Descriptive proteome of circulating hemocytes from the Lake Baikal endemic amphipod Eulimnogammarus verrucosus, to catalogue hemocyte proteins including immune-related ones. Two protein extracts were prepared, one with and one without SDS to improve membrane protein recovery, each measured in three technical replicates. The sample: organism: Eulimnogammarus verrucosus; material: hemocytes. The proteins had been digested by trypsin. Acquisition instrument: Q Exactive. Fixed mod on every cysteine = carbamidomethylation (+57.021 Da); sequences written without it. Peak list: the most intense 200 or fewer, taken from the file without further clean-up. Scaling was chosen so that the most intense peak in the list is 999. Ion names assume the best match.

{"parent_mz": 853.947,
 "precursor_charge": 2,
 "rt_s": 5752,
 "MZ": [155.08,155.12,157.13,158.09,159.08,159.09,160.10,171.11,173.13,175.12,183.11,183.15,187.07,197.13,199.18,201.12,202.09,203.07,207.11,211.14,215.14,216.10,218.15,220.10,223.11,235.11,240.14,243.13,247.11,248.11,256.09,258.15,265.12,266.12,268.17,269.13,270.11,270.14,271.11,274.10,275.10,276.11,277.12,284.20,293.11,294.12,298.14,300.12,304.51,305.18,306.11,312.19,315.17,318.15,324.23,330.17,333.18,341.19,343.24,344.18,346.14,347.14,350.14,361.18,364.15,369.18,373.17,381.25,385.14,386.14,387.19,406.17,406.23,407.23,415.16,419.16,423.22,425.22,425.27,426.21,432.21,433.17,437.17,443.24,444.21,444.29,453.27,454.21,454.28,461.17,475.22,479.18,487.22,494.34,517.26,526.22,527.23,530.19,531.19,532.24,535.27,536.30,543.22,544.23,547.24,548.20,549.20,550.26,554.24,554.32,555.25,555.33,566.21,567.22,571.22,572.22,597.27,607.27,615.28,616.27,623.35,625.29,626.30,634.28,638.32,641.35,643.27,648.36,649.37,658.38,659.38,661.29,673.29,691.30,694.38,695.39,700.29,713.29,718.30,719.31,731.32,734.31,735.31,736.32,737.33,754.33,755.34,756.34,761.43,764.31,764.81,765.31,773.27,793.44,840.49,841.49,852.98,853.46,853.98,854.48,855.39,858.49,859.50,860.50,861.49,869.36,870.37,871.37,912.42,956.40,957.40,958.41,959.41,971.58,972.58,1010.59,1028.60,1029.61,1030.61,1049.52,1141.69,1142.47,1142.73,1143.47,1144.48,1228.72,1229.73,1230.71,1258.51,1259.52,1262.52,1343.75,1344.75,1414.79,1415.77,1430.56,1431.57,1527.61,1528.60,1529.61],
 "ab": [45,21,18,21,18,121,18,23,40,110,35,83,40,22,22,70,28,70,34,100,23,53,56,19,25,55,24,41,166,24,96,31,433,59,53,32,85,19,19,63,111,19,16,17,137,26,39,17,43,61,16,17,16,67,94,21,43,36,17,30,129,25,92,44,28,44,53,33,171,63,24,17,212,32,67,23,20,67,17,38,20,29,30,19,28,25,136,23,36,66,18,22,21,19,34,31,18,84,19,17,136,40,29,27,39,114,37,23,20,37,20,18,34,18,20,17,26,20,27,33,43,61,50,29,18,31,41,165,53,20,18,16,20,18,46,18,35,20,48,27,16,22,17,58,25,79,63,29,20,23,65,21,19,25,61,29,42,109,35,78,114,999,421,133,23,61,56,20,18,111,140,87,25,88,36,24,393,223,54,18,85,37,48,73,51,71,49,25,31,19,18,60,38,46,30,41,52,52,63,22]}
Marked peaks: internal SA = 159.08 | internal LG = 171.11 | internal IP-CO = 183.15 | internal AD = 187.07 | y2-NH3 = 201.12 | internal DS = 203.07 | internal YA-CO = 207.11 | internal IP = 211.14 | internal LE-CO = 215.14 | y2 = 218.15 | internal YA = 235.11 | internal SLG-H2O = 240.14 | internal LE = 243.13 | internal ADS-H2O = 256.09 | internal SLG = 258.15 | a2 = 265.12 | a2 M+1 = 266.12 | internal GIP = 268.17 | internal ADS = 274.10 | b2-H2O = 275.10 | b2-H2O M+1 = 276.11 | internal LGI = 284.20 | b2 = 293.11 | b2 M+1 = 294.12 | y3 = 305.18 | internal IPI = 324.23 | internal LET = 344.18 | b3-H2O = 346.14 | b3-H2O M+1 = 347.14 | internal YAD = 350.14 | b3 = 364.15 | internal DSLG = 373.17 | internal LGIP = 381.25 | internal ADSL = 387.19 | y4 = 406.23 | y4 M+1 = 407.23 | internal PILE = 453.27 | internal PILE M+1 = 454.28 | b4-H2O = 461.17 | b4 = 479.18 | y5-H2O = 517.26 | y5 = 535.27 | b5-H2O = 548.20 | b5-H2O M+1 = 549.20 | internal PILET = 554.32 | b5 = 566.21 | b5 M+1 = 567.22 | internal PILETS = 641.35 | y6 = 648.36 | y6 M+1 = 649.37 | b6-H2O = 661.29 | b7-H2O = 718.30 | b7-H2O M+1 = 719.31 | b7 = 736.32 | b7 M+1 = 737.33 | y7 = 761.43 | y8-H2O = 840.49 | y8-H2O M+1 = 841.49 | y8 = 858.49 | y8 M+1 = 859.50 | y8 M+2 = 860.50 | y9 = 971.58 | y9 M+1 = 972.58 | y10-H2O = 1010.59 | y10 = 1028.60 | y10 M+1 = 1029.61 | y10 M+2 = 1030.61 | y11 = 1141.69 | y12 = 1228.72 | y12 M+1 = 1229.73 | y13 = 1343.75 | y13 M+1 = 1344.75 | y14 = 1414.79
Proposed sequence: EYADSLGIPILETSAK
ID confidence: confident, 99%
Monoisotopic mass: 1705.8774 Da
Precursor neutral mass: 1705.879 Da